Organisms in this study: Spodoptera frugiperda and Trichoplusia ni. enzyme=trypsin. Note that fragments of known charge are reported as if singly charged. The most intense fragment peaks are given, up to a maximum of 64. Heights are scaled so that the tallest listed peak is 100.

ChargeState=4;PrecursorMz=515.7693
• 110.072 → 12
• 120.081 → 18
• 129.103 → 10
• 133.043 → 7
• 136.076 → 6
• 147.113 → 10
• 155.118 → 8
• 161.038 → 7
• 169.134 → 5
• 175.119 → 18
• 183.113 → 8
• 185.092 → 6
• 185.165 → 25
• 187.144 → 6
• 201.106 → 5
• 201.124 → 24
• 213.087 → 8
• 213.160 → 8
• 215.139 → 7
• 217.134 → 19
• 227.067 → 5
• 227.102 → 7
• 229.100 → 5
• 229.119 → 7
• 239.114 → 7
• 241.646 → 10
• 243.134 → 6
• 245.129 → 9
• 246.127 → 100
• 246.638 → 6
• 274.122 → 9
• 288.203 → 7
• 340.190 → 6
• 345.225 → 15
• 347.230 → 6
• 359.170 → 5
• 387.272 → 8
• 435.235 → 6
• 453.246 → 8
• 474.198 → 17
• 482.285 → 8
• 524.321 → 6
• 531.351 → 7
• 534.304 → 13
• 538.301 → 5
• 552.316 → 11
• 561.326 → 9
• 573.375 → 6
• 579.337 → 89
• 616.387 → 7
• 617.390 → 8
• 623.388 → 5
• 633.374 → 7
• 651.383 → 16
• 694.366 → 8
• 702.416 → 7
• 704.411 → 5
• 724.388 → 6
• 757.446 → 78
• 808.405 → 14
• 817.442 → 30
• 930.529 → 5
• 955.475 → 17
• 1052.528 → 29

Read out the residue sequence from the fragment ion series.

The precursor at m/z 515.7693 with charge 4+ has a neutral mass of 2059.048 Da.

y series, C-terminal end first, starting from the mass of water plus a proton (19.018):
y1 175.119: +156.101 = R
y2 288.203: +113.084 = L/I
y3 345.225: +57.022 = G
y4 482.285: +137.060 = H
y5 579.337: +97.052 = P
y6 694.366: +115.029 = D
y7 808.405: +114.039 = N
y8 955.475: +147.070 = F
y9 1052.528: +97.053 = P
How far from the last y ion to MH+? 1007.53 = a stretch that the mass alone does not identify

The b ions, taken from the N-terminus, build up from a proton (1.007):
b2 215.139: +214.132 = tentatively L/I + T, order unknown
b4 453.246: +238.107 = tentatively H + T, order unknown
b5 552.316: +99.070 = V
b6 651.383: +99.067 = V

b 651.383 plus y 1052.528 differs from the neutral mass plus two protons by 357.15 = a stretch that the mass alone does not identify

Together the steps give [214.132 Da][238.107 Da]VV[357.15 Da]PFNDPHGLR, with each open stretch written as its mass. L stands for leucine or isoleucine, which have the same mass.

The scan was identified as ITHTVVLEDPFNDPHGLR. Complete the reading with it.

The gap of 214.132 is IT, calculated 214.132.
The gap of 238.107 is HT, calculated 238.107.
The gap of 357.15 is LED, calculated 357.154.
The whole peptide comes to 2059.049 Da, against 2059.048 measured.

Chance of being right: 99%
Ion assignments:
175.119	y1
288.203	y2
345.225	y3
482.285	y4
241.646	y4++
579.337	y5
694.366	y6
808.405	y7
955.475	y8
1052.528	y9
215.139	b2
453.246	b4
552.316	b5
651.383	b6
435.235	b4-H2O
534.304	b5-H2O
633.374	b6-H2O
187.144	a2
524.321	a5
623.388	a6
359.170	internal-PFN
474.198	internal-DPFN
110.072	Imm-H
120.081	Imm-F